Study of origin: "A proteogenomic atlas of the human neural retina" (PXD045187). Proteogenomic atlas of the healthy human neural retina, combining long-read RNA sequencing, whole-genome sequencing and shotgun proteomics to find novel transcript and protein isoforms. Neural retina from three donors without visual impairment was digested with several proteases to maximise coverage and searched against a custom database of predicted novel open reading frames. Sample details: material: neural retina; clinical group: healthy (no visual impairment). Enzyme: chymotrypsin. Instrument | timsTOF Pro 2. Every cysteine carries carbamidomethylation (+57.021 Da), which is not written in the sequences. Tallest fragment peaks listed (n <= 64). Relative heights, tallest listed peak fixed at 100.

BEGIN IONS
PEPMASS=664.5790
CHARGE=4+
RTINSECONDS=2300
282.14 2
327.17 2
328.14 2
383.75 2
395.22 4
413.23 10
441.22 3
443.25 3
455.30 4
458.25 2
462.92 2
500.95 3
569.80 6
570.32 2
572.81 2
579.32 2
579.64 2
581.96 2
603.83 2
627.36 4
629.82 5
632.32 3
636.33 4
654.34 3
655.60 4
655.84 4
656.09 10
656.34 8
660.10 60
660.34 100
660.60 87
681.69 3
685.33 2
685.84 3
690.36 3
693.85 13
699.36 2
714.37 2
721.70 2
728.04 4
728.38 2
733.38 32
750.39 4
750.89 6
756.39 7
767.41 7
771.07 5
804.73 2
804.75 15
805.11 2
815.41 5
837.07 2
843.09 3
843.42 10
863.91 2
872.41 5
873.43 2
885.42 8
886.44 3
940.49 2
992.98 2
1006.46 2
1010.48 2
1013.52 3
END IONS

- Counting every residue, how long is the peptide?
  22 residues in total.

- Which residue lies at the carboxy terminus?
  L/I, leucine or isoleucine.

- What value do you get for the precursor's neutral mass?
  2654.287 Da, i.e. (m/z − 1.00728) × 4.

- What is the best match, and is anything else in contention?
  QDTIGRLQDEIQNMKEEMARHL
Match probability: 0.99

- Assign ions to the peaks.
  b6-H2O++ = 327.17, b4 = 458.25, b10-H2O++ = 569.80, y9++ = 572.81, y14+++ = 581.96, y5 = 627.36, y10++ = 629.82, b6-NH3 = 654.34, p-H2O++++ = 660.10, p-NH3++++ = 660.34, p-NH3++++ isotope = 660.60, y11-NH3++ = 685.33, b12-H2O++ = 690.36, y11++ = 693.85, b12++ = 699.36, y17+++ = 714.37, y18+++ = 733.38, y12++ = 750.39, y12++ isotope = 750.89, y6 = 756.39, b7-NH3 = 767.41, y19+++ = 771.07, y20+++ = 804.75, y21+++ = 843.09, y14-NH3++ = 863.91, y14++ = 872.41, y7 = 885.42, y16++ = 992.98, b17-NH3++ = 1006.46, b9-NH3 = 1010.48, y8 = 1013.52

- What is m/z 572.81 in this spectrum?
  It is y9++ at m/z 572.81: the last 9 residues (MKEEMARHL), charge 2+.

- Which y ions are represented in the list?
  y5, y6, y7, y8, y9, y10, y11, y12, y14, y16, y17, y18, y19, y20 and y21.